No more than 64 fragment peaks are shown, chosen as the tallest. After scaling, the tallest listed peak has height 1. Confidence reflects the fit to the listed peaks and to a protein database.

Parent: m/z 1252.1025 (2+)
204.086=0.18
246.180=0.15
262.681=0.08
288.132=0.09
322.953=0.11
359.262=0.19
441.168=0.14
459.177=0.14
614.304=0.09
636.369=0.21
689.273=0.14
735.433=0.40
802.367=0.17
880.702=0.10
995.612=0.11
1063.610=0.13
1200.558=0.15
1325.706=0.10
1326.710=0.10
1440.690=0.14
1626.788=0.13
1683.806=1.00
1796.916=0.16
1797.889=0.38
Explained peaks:
* 246.18 = y2 +VK
* 359.26 = y3 +L
* 636.37 = y5 +NY
* 735.43 = y6 +V
* 1063.61 = y9 +NTI
* 1325.71 = y11 +FD
* 1626.79 = y14 +GED
* 1683.81 = y15 +G
* 1796.92 = y16 +L
* 459.18 = b5
* 441.17 = b5-18
* 689.27 = b7-18
* 802.37 = b8-18
* 1326.71 = y11 M+1
Match: ATNGDTFLGGEDFDNTIVNYLVK (90%)
Modifications: none
Molecular formula: C111H167N27O39
Calculated mass: 2502.1914 Da
Precursor error: -0.4 ppm
Explained intensity: 69%
Backbone bonds with an ion: 10 of 22
Neutral mass: 2502.190 Da
Order not fixed by the main ion series: A1-D5, T6-F7, G10-D12, F13-D14, N15-I17, N19-Y20, V22-K23

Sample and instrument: Sample species: Trichoplax sp. H2. Sample details: material: whole animals. Protease for the digest: trypsin. For these measurements the instrument was Q Exactive and fragmentation was done by HCD.